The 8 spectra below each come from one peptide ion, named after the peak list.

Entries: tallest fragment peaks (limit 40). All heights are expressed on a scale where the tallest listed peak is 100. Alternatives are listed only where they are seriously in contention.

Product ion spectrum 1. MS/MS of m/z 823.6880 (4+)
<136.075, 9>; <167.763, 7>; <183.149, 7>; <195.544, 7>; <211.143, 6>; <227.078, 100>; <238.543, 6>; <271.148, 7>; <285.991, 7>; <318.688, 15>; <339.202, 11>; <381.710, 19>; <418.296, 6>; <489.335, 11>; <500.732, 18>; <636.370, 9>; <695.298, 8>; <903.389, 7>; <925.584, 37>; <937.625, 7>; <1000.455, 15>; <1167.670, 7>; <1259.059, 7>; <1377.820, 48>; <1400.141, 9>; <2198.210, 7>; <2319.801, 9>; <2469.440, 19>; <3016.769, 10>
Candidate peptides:
#1 [TMTpro]-IAM[Oxidation]C[Carbamidomethyl]GM[Oxidation]IAGYDGQPLPLQNPQLILVSR: probable, 90%
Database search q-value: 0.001 | Observed mass: 3290.723 Da
Peak assignments:
<136.075, 9> [Y immonium]; <167.763, 7> [unknown]; <183.149, 7> [unknown]; <195.544, 7> [unknown]; <211.143, 6> [unknown]; <227.078, 100> [unknown]; <238.543, 6> [unknown]; <271.148, 7> [unknown]; <285.991, 7> [unknown]; <318.688, 15> [unknown]; <339.202, 11> [int(QPL)]; <381.710, 19> [unknown]; <418.296, 6> [b1+]; <489.335, 11> [b2+]; <500.732, 18> [unknown]; <636.370, 9> [b3+]; <695.298, 8> [unknown]; <903.389, 7> [unknown]; <925.584, 37> [y8+]; <937.625, 7> [unknown]; <1000.455, 15> [b6+]; <1167.670, 7> [y10+]; <1259.059, 7> [unknown]; <1377.820, 48> [y12+]; <1400.141, 9> [unknown]; <2198.210, 7> [unknown]; <2319.801, 9> [unknown]; <2469.440, 19> [unknown]; <3016.769, 10> [unknown]

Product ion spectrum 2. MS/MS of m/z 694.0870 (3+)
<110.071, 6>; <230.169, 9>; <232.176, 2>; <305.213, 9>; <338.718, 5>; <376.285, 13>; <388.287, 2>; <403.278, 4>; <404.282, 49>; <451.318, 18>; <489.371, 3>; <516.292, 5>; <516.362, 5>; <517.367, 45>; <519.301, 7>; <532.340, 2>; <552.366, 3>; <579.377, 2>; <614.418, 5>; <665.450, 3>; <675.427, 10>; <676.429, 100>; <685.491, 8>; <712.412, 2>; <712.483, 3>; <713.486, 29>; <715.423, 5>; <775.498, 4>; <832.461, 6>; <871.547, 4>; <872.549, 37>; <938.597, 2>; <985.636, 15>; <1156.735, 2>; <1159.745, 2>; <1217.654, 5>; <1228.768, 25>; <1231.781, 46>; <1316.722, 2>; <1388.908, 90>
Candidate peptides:
#1 [TMTpro]-QVYHLTGNVVLTK[TMTpro]: secure, 98%
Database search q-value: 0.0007 | Observed mass: 2079.239 Da
Peak assignments:
<110.071, 6> [H immonium]; <230.169, 9> [unknown]; <232.176, 2> [unknown]; <305.213, 9> [tag ion]; <338.718, 5> [unknown]; <376.285, 13> [unknown]; <388.287, 2> [unknown]; <403.278, 4> [unknown]; <404.282, 49> [unknown]; <451.318, 18> [y1+]; <489.371, 3> [unknown]; <516.292, 5> [unknown]; <516.362, 5> [unknown]; <517.367, 45> [unknown]; <519.301, 7> [unknown]; <532.340, 2> [b2+]; <552.366, 3> [y2+]; <579.377, 2> [unknown]; <614.418, 5> [unknown]; <665.450, 3> [y3+]; <675.427, 10> [unknown]; <676.429, 100> [unknown]; <685.491, 8> [unknown]; <712.412, 2> [unknown]; <712.483, 3> [unknown]; <713.486, 29> [unknown]; <715.423, 5> [unknown]; <775.498, 4> [unknown]; <832.461, 6> [b4+]; <871.547, 4> [unknown]; <872.549, 37> [unknown]; <938.597, 2> [unknown]; <985.636, 15> [unknown]; <1156.735, 2> [unknown]; <1159.745, 2> [unknown]; <1217.654, 5> [b8+]; <1228.768, 25> [unknown]; <1231.781, 46> [unknown]; <1316.722, 2> [b9+]; <1388.908, 90> [unknown]

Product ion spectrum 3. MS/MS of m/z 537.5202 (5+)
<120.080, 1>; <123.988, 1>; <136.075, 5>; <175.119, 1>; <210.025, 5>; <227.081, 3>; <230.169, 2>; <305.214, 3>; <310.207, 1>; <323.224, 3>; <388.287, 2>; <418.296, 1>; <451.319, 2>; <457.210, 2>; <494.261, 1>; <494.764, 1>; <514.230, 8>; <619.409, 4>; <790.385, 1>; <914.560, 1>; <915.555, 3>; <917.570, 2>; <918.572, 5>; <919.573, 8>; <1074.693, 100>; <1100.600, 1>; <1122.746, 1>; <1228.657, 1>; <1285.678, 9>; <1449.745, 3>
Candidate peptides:
#1 [TMTpro]-RPDGQELQGYLAK[TMTpro]PAK[TMTpro]: probable, 90%
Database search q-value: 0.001 | Observed mass: 2682.565 Da
Peak assignments:
<120.080, 1> [unknown]; <123.988, 1> [unknown]; <136.075, 5> [Y immonium]; <175.119, 1> [unknown]; <210.025, 5> [unknown]; <227.081, 3> [unknown]; <230.169, 2> [unknown]; <305.214, 3> [tag ion]; <310.207, 1> [y3++]; <323.224, 3> [unknown]; <388.287, 2> [unknown]; <418.296, 1> [unknown]; <451.319, 2> [y1+]; <457.210, 2> [unknown]; <494.261, 1> [b6++]; <494.764, 1> [b6++ iso1]; <514.230, 8> [unknown]; <619.409, 4> [y3+]; <790.385, 1> [unknown]; <914.560, 1> [unknown]; <915.555, 3> [unknown]; <917.570, 2> [unknown]; <918.572, 5> [unknown]; <919.573, 8> [unknown]; <1074.693, 100> [unknown]; <1100.600, 1> [b7+]; <1122.746, 1> [y5+]; <1228.657, 1> [b8+]; <1285.678, 9> [b9+]; <1449.745, 3> [unknown]

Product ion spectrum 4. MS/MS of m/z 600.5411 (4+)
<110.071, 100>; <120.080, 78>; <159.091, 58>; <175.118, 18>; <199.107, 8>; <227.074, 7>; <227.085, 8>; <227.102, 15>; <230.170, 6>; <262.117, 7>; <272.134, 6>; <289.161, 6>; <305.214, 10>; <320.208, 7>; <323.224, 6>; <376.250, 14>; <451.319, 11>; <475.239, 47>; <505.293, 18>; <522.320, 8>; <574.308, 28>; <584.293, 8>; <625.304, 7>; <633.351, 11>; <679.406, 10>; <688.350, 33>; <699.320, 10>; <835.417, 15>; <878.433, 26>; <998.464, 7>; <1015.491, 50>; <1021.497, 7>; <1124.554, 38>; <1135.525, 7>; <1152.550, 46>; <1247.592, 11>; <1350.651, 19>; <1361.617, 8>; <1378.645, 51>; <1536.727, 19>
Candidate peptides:
#1 [TMTpro]-AEQMNHHPEWFNVWNR: secure, 99%
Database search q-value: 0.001 | Observed mass: 2398.135 Da
Peak assignments:
<110.071, 100> [H immonium]; <120.080, 78> [F immonium]; <159.091, 58> [W immonium]; <175.118, 18> [y1+]; <199.107, 8> [int(PE-CO)]; <227.074, 7> [unknown]; <227.085, 8> [unknown]; <227.102, 15> [int(PE)]; <230.170, 6> [unknown]; <262.117, 7> [int(FN)]; <272.134, 6> [y2-NH3+]; <289.161, 6> [y2+]; <305.214, 10> [tag ion]; <320.208, 7> [unknown]; <323.224, 6> [unknown]; <376.250, 14> [b1+]; <451.319, 11> [unknown]; <475.239, 47> [y3+]; <505.293, 18> [b2+]; <522.320, 8> [unknown]; <574.308, 28> [y4+]; <584.293, 8> [unknown]; <625.304, 7> [b8++]; <633.351, 11> [b3+]; <679.406, 10> [unknown]; <688.350, 33> [y5+]; <699.320, 10> [unknown]; <835.417, 15> [y6+]; <878.433, 26> [b5+]; <998.464, 7> [b6-NH3+]; <1015.491, 50> [b6+]; <1021.497, 7> [y7+]; <1124.554, 38> [a7+]; <1135.525, 7> [b7-NH3+]; <1152.550, 46> [b7+]; <1247.592, 11> [y9+]; <1350.651, 19> [a9+]; <1361.617, 8> [b9-NH3+]; <1378.645, 51> [b9+]; <1536.727, 19> [unknown]

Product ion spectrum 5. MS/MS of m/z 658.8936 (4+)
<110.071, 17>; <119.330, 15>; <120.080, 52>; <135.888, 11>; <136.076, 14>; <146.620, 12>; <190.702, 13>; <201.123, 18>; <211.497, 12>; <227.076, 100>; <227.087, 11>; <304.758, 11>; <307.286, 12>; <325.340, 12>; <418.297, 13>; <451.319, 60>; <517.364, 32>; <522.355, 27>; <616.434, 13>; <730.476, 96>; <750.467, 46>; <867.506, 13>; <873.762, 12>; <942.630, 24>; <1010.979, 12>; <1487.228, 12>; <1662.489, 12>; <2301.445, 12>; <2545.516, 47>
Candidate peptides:
#1 [TMTpro]-VLVNVLPLTADTENVIDAK[TMTpro]: probable, 90%
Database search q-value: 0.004 | Observed mass: 2631.545 Da
Peak assignments:
<110.071, 17> [unknown]; <119.330, 15> [unknown]; <120.080, 52> [unknown]; <135.888, 11> [unknown]; <136.076, 14> [unknown]; <146.620, 12> [unknown]; <190.702, 13> [unknown]; <201.123, 18> [unknown]; <211.497, 12> [unknown]; <227.076, 100> [unknown]; <227.087, 11> [unknown]; <304.758, 11> [unknown]; <307.286, 12> [unknown]; <325.340, 12> [unknown]; <418.297, 13> [unknown]; <451.319, 60> [y1+]; <517.364, 32> [b2+]; <522.355, 27> [y2+]; <616.434, 13> [b3+]; <730.476, 96> [b4+]; <750.467, 46> [y4+]; <867.506, 13> [unknown]; <873.762, 12> [unknown]; <942.630, 24> [b6+]; <1010.979, 12> [unknown]; <1487.228, 12> [unknown]; <1662.489, 12> [unknown]; <2301.445, 12> [unknown]; <2545.516, 47> [unknown]

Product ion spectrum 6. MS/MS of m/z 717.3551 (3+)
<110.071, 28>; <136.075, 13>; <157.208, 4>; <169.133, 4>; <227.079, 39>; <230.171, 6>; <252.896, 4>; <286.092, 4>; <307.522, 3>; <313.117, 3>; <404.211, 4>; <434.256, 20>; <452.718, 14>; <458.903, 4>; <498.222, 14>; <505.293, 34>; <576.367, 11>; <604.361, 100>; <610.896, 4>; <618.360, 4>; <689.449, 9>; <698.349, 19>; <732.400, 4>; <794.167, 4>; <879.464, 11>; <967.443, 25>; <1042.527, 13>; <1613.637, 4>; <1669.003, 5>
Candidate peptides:
#1 [TMTpro]-MFDHC[Carbamidomethyl]LYFNTSALAR: probable, 90%
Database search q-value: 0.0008 | Observed mass: 2149.043 Da
Peak assignments:
<110.071, 28> [H immonium]; <136.075, 13> [Y immonium]; <157.208, 4> [unknown]; <169.133, 4> [unknown]; <227.079, 39> [unknown]; <230.171, 6> [unknown]; <252.896, 4> [unknown]; <286.092, 4> [unknown]; <307.522, 3> [unknown]; <313.117, 3> [unknown]; <404.211, 4> [unknown]; <434.256, 20> [unknown]; <452.718, 14> [unknown]; <458.903, 4> [unknown]; <498.222, 14> [b5++]; <505.293, 34> [unknown]; <576.367, 11> [unknown]; <604.361, 100> [unknown]; <610.896, 4> [unknown]; <618.360, 4> [y6+]; <689.449, 9> [unknown]; <698.349, 19> [b3+]; <732.400, 4> [y7+]; <794.167, 4> [unknown]; <879.464, 11> [y8+]; <967.443, 25> [unknown]; <1042.527, 13> [y9+]; <1613.637, 4> [unknown]; <1669.003, 5> [unknown]

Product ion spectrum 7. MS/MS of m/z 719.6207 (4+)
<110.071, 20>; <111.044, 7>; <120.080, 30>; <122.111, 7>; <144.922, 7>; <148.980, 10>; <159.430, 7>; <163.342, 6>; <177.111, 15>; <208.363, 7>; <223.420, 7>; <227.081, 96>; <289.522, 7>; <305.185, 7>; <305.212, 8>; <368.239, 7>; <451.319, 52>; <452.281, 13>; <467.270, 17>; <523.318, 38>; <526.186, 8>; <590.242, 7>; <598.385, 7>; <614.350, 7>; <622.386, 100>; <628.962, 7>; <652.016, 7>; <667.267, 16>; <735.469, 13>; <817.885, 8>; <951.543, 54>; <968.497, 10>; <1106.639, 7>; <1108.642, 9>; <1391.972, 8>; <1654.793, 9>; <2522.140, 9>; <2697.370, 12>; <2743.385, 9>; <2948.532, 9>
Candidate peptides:
#1 [TMTpro]-FAVLTDILGDEDHLGDM[Oxidation]DFK[TMTpro]: probable, 90%
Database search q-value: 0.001 | Observed mass: 2874.454 Da
Peak assignments:
<110.071, 20> [H immonium]; <111.044, 7> [unknown]; <120.080, 30> [F immonium]; <122.111, 7> [unknown]; <144.922, 7> [unknown]; <148.980, 10> [unknown]; <159.430, 7> [unknown]; <163.342, 6> [unknown]; <177.111, 15> [unknown]; <208.363, 7> [unknown]; <223.420, 7> [unknown]; <227.081, 96> [unknown]; <289.522, 7> [unknown]; <305.185, 7> [unknown]; <305.212, 8> [tag ion]; <368.239, 7> [unknown]; <451.319, 52> [y1+]; <452.281, 13> [b1+]; <467.270, 17> [unknown]; <523.318, 38> [b2+]; <526.186, 8> [unknown]; <590.242, 7> [unknown]; <598.385, 7> [y2+]; <614.350, 7> [unknown]; <622.386, 100> [b3+]; <628.962, 7> [unknown]; <652.016, 7> [unknown]; <667.267, 16> [unknown]; <735.469, 13> [b4+]; <817.885, 8> [unknown]; <951.543, 54> [b6+]; <968.497, 10> [y6-CH4SO+]; <1106.639, 7> [unknown]; <1108.642, 9> [unknown]; <1391.972, 8> [unknown]; <1654.793, 9> [unknown]; <2522.140, 9> [unknown]; <2697.370, 12> [unknown]; <2743.385, 9> [unknown]; <2948.532, 9> [unknown]

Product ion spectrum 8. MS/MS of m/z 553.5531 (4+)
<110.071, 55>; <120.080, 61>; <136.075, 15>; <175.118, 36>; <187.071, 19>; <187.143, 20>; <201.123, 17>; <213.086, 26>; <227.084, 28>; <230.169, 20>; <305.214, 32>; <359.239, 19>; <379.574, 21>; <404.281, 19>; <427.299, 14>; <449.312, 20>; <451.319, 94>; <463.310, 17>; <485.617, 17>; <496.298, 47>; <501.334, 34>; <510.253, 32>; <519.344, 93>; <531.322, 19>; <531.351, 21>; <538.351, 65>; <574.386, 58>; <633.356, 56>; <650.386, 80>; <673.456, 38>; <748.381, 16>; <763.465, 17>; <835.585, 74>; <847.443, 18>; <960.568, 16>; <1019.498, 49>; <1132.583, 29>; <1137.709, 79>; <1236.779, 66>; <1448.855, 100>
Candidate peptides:
#1 [TMTpro]-LTMINTTLGDVDHHLAR: secure, 99%
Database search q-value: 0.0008 | Observed mass: 2210.183 Da
Peak assignments:
<110.071, 55> [H immonium]; <120.080, 61> [unknown]; <136.075, 15> [unknown]; <175.118, 36> [y1+]; <187.071, 19> [unknown]; <187.143, 20> [unknown]; <201.123, 17> [unknown]; <213.086, 26> [unknown]; <227.084, 28> [unknown]; <230.169, 20> [unknown]; <305.214, 32> [tag ion]; <359.239, 19> [y3+]; <379.574, 21> [unknown]; <404.281, 19> [unknown]; <427.299, 14> [unknown]; <449.312, 20> [unknown]; <451.319, 94> [unknown]; <463.310, 17> [unknown]; <485.617, 17> [unknown]; <496.298, 47> [y4+]; <501.334, 34> [b2-H2O+]; <510.253, 32> [y9++]; <519.344, 93> [b2+]; <531.322, 19> [unknown]; <531.351, 21> [unknown]; <538.351, 65> [unknown]; <574.386, 58> [unknown]; <633.356, 56> [y5+]; <650.386, 80> [b3+]; <673.456, 38> [unknown]; <748.381, 16> [y6+]; <763.465, 17> [b4+]; <835.585, 74> [unknown]; <847.443, 18> [y7+]; <960.568, 16> [unknown]; <1019.498, 49> [y9+]; <1132.583, 29> [y10+]; <1137.709, 79> [unknown]; <1236.779, 66> [unknown]; <1448.855, 100> [unknown]

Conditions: Peptides were produced with trypsin as the protease. The measurements were made on Orbitrap Exploris 480. Charge deconvolution was applied to those fragments whose charge was readable.